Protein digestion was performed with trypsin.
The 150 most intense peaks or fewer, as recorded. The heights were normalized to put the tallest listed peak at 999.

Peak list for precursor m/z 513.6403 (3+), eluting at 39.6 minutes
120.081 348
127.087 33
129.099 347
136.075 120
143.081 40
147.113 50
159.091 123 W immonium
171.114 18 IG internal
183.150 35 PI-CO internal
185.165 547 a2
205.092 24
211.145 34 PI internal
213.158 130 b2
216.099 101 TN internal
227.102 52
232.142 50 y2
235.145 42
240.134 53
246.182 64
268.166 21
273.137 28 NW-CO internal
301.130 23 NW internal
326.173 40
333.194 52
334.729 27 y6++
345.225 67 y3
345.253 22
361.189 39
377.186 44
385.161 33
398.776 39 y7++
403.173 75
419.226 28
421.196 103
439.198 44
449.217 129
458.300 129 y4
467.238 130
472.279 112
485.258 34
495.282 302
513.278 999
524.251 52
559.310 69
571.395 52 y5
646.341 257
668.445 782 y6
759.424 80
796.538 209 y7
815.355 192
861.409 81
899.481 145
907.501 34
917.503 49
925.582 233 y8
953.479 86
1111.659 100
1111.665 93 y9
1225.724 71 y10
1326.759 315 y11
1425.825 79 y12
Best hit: LVTNWEKPIIIGR
Assignment confidence: 99%
PTMs: none
Formula: C72H119N19O18
Calculated mass: 1537.8980 Da
Mass error: +0.7 ppm
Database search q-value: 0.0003
Precursor neutral mass: 1537.899 Da
Order taken from the database: G12-R13